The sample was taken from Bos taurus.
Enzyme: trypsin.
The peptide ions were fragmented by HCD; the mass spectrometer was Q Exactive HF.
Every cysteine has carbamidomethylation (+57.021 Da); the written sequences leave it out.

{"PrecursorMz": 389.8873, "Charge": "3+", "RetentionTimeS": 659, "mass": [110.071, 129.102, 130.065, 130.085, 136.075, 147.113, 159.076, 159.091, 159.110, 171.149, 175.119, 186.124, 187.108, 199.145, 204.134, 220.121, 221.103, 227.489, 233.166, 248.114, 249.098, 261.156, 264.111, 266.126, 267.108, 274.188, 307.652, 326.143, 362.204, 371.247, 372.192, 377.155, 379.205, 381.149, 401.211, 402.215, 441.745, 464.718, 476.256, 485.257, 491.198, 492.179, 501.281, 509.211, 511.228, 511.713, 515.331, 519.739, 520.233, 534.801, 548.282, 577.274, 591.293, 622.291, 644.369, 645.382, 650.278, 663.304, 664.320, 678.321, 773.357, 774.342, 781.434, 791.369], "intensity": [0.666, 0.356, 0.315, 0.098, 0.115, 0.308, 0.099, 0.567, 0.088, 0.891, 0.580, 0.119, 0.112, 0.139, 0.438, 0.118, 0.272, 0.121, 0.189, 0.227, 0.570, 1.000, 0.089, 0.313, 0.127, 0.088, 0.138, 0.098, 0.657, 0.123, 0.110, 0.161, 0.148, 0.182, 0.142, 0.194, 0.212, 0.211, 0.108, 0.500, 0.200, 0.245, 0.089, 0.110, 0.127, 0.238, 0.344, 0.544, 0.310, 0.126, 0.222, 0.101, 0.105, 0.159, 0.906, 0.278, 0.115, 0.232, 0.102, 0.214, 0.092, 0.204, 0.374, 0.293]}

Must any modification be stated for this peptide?
No, none to report.

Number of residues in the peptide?
10 residues in total.

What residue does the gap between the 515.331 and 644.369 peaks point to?
That is a gap of 129.038, so it matches glutamate (E) (residue mass 129.043).

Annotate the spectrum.
| m/z | ion |
|---|---|
| 644.369 | y5 |
| 171.149 | a2 |
| 110.071 | H immonium |
| 175.119 | y1 |
| 485.257 | y8 2+ |
| 781.434 | y6 |
| 515.331 | y4 |
| 441.745 | y7 2+ |
| 199.145 | b2 |
| 534.801 | y9 2+ |
| 476.256 | y8-H2O 2+ |
| 274.188 | y2 |

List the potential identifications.
VVSTHEQIVR, 90%

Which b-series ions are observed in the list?
b2.

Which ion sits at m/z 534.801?
It is y9 2+ at m/z 534.801: the last 9 residues (VSTHEQIVR), charge 2+.

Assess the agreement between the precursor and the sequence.
-0.6 ppm, based on a calculated m/z of 389.8875.